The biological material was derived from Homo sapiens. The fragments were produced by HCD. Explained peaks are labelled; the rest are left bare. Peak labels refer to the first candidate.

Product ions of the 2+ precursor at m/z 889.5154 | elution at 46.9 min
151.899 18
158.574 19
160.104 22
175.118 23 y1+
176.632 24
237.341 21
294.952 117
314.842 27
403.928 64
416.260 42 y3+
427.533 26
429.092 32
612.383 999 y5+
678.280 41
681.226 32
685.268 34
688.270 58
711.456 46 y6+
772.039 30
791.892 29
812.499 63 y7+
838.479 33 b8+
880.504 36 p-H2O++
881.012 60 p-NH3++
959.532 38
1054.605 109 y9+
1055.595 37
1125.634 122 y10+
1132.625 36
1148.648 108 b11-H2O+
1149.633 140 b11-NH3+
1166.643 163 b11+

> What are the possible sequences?
ILAQNLANQTVPVQIR
Confidence in the match: 0.99